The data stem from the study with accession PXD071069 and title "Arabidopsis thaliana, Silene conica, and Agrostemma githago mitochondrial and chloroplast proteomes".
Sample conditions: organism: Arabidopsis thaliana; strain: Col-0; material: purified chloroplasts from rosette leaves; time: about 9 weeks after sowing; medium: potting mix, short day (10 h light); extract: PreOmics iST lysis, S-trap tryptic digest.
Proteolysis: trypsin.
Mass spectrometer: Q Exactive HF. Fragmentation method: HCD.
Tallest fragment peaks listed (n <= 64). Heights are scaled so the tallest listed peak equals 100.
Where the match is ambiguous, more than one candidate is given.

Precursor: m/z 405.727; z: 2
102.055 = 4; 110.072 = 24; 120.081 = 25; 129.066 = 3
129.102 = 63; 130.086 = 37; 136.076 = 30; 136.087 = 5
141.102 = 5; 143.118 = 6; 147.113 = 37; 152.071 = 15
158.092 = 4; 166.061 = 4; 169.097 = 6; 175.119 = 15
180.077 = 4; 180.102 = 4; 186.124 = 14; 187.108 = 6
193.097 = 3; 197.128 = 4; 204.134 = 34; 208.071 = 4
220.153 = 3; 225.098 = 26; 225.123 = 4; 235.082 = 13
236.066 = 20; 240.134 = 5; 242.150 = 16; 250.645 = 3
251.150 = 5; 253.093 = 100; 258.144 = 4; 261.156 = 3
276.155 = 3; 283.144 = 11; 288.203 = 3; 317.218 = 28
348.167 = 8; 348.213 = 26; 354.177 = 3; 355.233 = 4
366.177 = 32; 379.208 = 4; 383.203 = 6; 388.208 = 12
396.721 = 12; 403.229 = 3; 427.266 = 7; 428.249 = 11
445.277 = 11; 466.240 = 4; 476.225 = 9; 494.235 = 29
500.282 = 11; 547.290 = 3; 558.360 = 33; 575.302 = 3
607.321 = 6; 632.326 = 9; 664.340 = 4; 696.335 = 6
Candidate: DHLQLGK [very high, 99%]
PTMs: none
Chemical formula: C35H59N11O11
Monoisotopic mass: 809.4396 Da
Intensity explained: 70%
Bond coverage: 6 of 6
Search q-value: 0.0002
Observed mass: 809.439 Da
Order taken from the database: none
Peak identities: 110.072 immonium H; 129.102 y1-H2O; 130.086 y1-NH3; 147.113 y1; 186.124 y2-H2O; 187.108 y2-NH3; 204.134 y2; 225.098 a2; 235.082 b2-H2O; 242.150 internal LQ; 251.150 internal HL; 253.093 b2; 317.218 y3; 348.167 b3-H2O; 348.213 y6++; 355.233 internal LQL; 366.177 b3; 379.208 internal HLQ; 396.721 p-H2O++; 427.266 y4-H2O; 428.249 y4-NH3; 445.277 y4; 466.240 a4; 476.225 b4-H2O; 494.235 b4; 558.360 y5; 607.321 b5; 664.340 b6